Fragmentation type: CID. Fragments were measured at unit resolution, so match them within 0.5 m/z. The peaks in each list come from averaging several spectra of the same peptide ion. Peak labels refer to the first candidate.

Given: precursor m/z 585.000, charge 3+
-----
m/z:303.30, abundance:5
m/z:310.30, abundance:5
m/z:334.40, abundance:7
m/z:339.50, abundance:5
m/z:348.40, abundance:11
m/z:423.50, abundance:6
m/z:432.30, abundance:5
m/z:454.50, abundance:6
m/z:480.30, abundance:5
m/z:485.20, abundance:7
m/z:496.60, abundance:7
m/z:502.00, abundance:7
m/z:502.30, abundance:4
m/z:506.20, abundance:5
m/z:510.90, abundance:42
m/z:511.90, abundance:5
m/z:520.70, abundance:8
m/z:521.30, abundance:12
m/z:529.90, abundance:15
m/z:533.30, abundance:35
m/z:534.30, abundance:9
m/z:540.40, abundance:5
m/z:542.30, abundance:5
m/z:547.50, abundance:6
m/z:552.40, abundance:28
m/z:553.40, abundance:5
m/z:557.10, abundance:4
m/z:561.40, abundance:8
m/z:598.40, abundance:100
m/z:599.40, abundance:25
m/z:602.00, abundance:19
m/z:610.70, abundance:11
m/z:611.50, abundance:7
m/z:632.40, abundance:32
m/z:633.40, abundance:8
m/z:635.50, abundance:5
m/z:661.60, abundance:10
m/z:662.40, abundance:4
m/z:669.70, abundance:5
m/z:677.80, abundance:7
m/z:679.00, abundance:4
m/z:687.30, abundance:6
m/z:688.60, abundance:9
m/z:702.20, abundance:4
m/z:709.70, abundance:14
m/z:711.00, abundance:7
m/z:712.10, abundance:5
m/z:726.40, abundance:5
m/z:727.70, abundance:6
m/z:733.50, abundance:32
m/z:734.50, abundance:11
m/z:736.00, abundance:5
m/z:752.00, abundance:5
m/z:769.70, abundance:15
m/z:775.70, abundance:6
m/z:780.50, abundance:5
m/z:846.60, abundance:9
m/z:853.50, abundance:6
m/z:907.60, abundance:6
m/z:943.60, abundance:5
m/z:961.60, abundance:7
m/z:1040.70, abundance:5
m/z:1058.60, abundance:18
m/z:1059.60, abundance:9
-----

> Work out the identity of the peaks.
303.30 is y3; 348.40 is b6²⁺; 432.30 is y4; 510.90 is b9²⁺; 529.90 is y10²⁺; 533.30 is y5; 534.30 is y5 13C; 552.40 is b10-H2O²⁺; 561.40 is b10²⁺; 598.40 is b5; 599.40 is b5 13C; 602.00 is b11-H2O²⁺; 610.70 is b11²⁺; 632.40 is y6; 633.40 is y6 13C; 661.60 is b12²⁺; 733.50 is y7; 734.50 is y7 13C; 846.60 is y8; 907.60 is b8; 961.60 is y9; 1058.60 is y10; 1059.60 is y10 13C

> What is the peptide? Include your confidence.
LRQSLPPDLTVTEVGK 99%